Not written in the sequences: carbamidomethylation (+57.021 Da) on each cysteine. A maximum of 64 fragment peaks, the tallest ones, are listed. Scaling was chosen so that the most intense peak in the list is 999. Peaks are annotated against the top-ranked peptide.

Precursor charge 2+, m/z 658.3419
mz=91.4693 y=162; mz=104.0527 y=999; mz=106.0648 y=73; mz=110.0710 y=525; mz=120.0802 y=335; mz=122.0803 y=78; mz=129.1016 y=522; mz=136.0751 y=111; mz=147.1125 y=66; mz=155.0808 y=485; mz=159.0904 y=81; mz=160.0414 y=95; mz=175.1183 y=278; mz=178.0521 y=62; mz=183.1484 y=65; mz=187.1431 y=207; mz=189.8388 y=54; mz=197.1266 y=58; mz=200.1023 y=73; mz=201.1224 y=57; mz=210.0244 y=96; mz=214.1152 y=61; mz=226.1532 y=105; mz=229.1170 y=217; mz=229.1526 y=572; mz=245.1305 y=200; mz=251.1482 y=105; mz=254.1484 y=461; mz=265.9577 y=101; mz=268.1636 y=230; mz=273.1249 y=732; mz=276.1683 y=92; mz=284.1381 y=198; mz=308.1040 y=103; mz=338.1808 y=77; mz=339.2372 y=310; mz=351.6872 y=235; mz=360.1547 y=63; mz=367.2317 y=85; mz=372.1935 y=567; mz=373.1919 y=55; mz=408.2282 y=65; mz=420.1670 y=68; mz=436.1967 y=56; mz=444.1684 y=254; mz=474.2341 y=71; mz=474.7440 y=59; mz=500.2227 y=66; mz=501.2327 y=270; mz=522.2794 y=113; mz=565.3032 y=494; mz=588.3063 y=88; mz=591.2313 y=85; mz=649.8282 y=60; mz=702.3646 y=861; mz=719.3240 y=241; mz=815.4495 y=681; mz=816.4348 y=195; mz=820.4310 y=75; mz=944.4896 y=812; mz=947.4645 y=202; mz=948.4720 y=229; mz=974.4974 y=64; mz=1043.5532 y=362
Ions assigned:
y1 +R	175.1183
y2 +Y	338.1808
y4 +NL	565.3032
y5 +H	702.3646
y5(2+)	351.6872
y6 +L	815.4495
y6(2+)	408.2282
y7 +E	944.4896
y8 +V	1043.5532
y8(2+)	522.2794
b2 +(+27.99)-LM	273.1249
b3 +V	372.1935
b4 +E	501.2327
a2	245.1305
precursor-NH3(2+)	649.8282
internal VE-CO	201.1224
internal VE	229.1170
internal LH	251.1482
internal MVE	360.1547
immonium M	104.0527
immonium H	110.0710
immonium Y	136.0751
Best hit: (+27.99)-LMVELHNLYR
Certainty: probable, 85%
Close rivals: something else - unlikely, 15%
Molecular formula: C59H94N16O16S; Bonds covered: 7 of 9; Source protein: Peptidase inhibitor 16 (PI16, Q6UXB8); Observed mass: 1314.669 Da; Order not shown by the fragments: L1-M2, N7-L8

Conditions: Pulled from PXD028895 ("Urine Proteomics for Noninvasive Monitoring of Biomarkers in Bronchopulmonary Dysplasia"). Origin (species): Homo sapiens. Conditions of this sample: material: urine; time: within 72 hours of birth; extract: MStern Blotting tryptic digest. Proteolysis was carried out with trypsin. Fragmentation was carried out by HCD, with Q Exactive as the instrument.